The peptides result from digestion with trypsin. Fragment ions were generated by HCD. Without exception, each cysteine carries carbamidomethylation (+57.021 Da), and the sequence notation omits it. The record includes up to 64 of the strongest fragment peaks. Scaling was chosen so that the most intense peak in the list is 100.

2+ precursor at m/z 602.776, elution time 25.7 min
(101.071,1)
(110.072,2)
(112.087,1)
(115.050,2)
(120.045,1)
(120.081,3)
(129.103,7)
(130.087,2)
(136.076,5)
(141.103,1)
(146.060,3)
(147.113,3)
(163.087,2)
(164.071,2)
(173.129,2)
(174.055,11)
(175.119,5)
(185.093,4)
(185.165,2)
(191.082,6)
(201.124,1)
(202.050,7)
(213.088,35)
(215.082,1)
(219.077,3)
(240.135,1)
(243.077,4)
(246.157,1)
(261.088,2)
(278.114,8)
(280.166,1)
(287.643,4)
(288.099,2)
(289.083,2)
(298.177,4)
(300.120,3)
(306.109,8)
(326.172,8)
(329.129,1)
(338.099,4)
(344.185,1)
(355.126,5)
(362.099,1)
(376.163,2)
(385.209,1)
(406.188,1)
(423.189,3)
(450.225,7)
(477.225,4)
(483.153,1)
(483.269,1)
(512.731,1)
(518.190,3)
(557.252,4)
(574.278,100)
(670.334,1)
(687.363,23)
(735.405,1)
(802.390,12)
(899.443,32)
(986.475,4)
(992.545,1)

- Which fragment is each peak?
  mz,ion
574.278,y5
213.088,internal-PD
899.443,y8
687.363,y6
802.390,y7
306.109,b2
278.114,a2
326.172,internal-PDI
450.225,y8++
191.082,a1
175.119,y1
185.093,internal-SP
477.225,y4
287.643,y5++
986.475,y9
557.252,y5-NH3
300.120,internal-SPD
518.190,b4
288.099,b2-H2O
406.188,y3
112.087,immonium R-NH3
329.129,internal-PAC
246.157,y2
344.185,y6++
670.334,y6-NH3

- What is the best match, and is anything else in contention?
  W[Dioxidation]SPDIPACAR, 90%

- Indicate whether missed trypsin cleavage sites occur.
  It has none.

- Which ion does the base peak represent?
  m/z 574.278 is due to y5, that is, the last 5 residues (PACAR), charge 1+.

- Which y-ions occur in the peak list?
  y1, y2, y3, y4, y5, y6, y7, y8 and y9.